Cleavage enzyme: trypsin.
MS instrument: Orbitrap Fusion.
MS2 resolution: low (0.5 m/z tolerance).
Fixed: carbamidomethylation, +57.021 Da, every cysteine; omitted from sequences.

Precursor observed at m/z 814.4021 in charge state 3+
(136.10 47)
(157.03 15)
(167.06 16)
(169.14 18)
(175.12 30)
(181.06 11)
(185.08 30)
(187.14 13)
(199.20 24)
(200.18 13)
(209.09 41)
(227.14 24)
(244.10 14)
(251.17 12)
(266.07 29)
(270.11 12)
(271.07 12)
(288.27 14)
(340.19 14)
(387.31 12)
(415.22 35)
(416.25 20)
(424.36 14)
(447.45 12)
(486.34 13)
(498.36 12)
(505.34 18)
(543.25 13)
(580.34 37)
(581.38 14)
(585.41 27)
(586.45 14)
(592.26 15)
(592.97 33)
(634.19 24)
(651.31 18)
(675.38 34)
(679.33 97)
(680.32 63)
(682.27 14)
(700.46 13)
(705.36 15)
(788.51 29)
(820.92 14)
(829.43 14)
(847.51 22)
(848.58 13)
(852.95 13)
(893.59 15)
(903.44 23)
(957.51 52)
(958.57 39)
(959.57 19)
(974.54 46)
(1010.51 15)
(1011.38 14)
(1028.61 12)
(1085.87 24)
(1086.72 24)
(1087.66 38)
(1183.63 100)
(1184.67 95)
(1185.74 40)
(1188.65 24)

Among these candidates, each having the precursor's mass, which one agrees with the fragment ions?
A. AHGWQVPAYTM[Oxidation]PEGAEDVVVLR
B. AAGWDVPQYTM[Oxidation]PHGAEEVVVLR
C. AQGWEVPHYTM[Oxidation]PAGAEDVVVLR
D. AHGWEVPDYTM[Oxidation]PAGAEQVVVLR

AHGWQVPAYTM[Oxidation]PEGAEDVVVLR (A). Compare the matched b and y ions: 23 for A, 9 for B, 13 for C and 13 for D.

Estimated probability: 0.99
Peak labels: 136.10: imm(Y), 175.12: y1, 181.06: a2, 209.09: b2, 266.07: b3, 288.27: y2, 340.19: b6²⁺, 387.31: y3, 424.36: b8²⁺, 486.34: y4, 580.34: b5, 581.38: b5 13C, 585.41: y5, 592.26: y11²⁺, 651.31: a6, 679.33: b6, 700.46: y6, 829.43: y7, 847.51: b8, 848.58: b8 13C, 957.51: y9, 958.57: y9 13C, 1010.51: b9, 1086.72: y10, 1183.63: y11, 1184.67: y11 13C